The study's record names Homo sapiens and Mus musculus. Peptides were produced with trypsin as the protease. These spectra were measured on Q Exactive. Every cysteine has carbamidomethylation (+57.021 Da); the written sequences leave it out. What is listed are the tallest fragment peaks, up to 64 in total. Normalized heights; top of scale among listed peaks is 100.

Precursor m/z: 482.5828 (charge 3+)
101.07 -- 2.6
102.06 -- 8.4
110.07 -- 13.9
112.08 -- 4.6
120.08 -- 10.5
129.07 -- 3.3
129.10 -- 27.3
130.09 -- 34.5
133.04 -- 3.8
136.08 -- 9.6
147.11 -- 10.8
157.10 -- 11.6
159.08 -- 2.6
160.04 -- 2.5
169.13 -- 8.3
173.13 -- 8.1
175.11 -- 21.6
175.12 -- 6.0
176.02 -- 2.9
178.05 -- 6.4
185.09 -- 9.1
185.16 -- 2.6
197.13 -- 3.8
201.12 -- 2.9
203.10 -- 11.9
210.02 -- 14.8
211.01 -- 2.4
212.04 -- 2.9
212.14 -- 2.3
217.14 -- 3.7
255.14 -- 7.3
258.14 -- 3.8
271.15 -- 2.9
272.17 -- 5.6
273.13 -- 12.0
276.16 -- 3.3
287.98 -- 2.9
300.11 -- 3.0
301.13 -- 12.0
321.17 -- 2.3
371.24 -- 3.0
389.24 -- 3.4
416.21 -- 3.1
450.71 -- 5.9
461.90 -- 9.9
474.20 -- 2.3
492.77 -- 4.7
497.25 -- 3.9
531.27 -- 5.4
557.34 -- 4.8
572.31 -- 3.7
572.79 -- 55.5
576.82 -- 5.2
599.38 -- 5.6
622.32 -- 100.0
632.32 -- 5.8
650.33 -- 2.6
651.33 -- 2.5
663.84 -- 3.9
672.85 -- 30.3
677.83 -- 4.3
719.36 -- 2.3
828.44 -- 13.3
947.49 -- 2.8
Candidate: TTVCRPVTCVPR - confident, 99%
Modifications: only the fixed ones; Molecular formula: C59H104N20O18S2; Calculated mass: 1444.7279 Da; Mass error: -0.9 ppm; Explained intensity: 53%; Observed mass: 1444.727 Da; Peptide ends: one end was not made by the enzyme; Order not shown by the fragments: P6-V7
Fragment matches: imm C(cam) (133.04) | internal PV-CO (169.13) | internal TV-CO (173.13) | a2 (175.11) | y1 (175.12) | b2-H2O (185.09) | internal PV (197.13) | internal TV (201.12) | b2 (203.10) | y2-NH3 (255.14) | y2 (272.17) | y3 (371.24) | internal VCR (416.21) | y8++ (492.77) | y4 (531.27) | y9++ (572.79) | y10++ (622.32) | y5 (632.32) | y11-H2O++ (663.84) | y11++ (672.85) | y7 (828.44)